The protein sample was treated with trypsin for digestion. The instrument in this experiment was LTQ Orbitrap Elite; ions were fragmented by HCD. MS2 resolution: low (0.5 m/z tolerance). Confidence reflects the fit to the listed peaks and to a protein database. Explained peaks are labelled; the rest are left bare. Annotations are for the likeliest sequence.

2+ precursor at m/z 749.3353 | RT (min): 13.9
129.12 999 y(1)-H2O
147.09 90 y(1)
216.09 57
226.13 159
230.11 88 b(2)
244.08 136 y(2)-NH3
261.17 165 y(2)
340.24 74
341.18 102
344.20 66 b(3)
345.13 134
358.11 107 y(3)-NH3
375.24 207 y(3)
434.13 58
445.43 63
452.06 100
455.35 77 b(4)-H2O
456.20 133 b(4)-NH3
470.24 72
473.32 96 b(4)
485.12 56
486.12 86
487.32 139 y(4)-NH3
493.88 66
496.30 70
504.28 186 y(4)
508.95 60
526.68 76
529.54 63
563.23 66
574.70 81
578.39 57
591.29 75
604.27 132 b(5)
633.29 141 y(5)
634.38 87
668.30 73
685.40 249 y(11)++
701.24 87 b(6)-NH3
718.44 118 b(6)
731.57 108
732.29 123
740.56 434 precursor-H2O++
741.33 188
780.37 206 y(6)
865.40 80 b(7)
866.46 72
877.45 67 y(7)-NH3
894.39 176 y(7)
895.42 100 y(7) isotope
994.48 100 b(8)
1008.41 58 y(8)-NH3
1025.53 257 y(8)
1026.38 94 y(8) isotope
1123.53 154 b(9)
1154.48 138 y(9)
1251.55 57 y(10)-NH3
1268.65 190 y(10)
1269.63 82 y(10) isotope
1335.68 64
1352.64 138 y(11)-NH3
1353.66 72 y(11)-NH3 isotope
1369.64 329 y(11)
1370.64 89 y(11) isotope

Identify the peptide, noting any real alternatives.
KTNEMNFEENNK (confident)

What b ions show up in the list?
b2, b3, b4, b5, b6, b7, b8 and b9.

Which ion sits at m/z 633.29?
The signal at m/z 633.29 is annotated y(5): the last 5 residues (EENNK), charge 1+.

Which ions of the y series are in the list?
y1, y2, y3, y4, y5, y6, y7, y8, y9, y10 and y11.